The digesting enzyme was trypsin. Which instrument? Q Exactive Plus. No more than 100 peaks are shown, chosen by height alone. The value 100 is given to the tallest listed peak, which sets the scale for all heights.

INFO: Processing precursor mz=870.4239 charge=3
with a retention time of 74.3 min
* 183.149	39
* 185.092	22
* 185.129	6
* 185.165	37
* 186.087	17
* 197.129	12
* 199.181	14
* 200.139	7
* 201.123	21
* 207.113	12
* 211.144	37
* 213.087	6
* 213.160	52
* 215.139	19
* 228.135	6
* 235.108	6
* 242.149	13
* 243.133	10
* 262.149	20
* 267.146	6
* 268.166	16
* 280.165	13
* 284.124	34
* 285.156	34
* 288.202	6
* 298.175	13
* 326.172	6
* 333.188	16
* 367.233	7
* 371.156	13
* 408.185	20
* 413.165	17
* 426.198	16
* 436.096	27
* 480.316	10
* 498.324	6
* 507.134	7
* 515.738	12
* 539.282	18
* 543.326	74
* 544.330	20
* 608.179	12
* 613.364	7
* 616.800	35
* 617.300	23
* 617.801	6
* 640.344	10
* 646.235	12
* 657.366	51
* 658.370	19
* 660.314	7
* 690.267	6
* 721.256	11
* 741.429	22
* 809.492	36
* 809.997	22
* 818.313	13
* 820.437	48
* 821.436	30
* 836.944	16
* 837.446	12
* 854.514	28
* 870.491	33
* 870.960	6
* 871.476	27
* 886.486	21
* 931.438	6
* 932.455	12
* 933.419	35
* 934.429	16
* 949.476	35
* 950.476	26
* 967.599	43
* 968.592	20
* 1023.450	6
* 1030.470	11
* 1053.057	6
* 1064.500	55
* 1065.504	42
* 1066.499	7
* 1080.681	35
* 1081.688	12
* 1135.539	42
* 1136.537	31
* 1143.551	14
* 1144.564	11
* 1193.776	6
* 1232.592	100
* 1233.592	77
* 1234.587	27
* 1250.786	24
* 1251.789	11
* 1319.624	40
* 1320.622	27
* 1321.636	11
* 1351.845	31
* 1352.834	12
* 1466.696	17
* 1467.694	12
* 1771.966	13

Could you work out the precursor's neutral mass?
The neutral mass is 2608.250 Da, from (m/z − 1.00728) × 3.

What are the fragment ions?
- int. PL-CO, 183.15
- int. SP, 185.09
- int. LA, 185.13
- a2, 185.17
- int. LT-H2O, 197.13
- int. FS-CO, 207.11
- int. PL, 211.14
- int. DP, 213.09
- b2, 213.16
- int. LT, 215.14
- int. FS, 235.11
- y2, 262.15
- int. PAD, 284.12
- int. DPL, 326.17
- y3, 333.19
- int. SPAD, 371.16
- int. PADE, 413.17
- int. C(cam)C(cam)D, 436.10
- b5-H2O, 480.32
- b5, 498.32
- int. AC(cam)C(cam)D, 507.13
- y5, 543.33
- y5 isotope, 544.33
- y11^2, 616.80
- y11^2 isotope, 617.30
- y11^2 2nd isotope, 617.80
- b6-H2O, 640.34
- y6, 657.37
- y6 isotope, 658.37
- y12^2, 660.31
- y7, 820.44
- y7 isotope, 821.44
- y8-NH3, 932.46
- b8, 933.42
- b8 isotope, 934.43
- y8, 949.48
- y8 isotope, 950.48
- b9, 1030.47
- y9, 1064.50
- y9 isotope, 1065.50
- y9 2nd isotope, 1066.50
- y10, 1135.54
- y10 isotope, 1136.54
- b10, 1143.55
- y11, 1232.59
- y11 isotope, 1233.59
- y11 2nd isotope, 1234.59
- y12, 1319.62
- y12 isotope, 1320.62
- y12 2nd isotope, 1321.64
- y13, 1466.70
- y13 isotope, 1467.69

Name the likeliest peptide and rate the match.
LVLTAC(cam)C(cam)DPLFSPADEYNPLASR
Certainty: 90%

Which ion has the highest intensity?
m/z 1232.592 represents y11, namely the last 11 residues (PADEYNPLASR), charge 1+.

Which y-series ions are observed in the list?
y2, y3, y5, y6, y7, y8, y9, y10, y11, y12 and y13.

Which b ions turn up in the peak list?
b2, b5, b8, b9 and b10.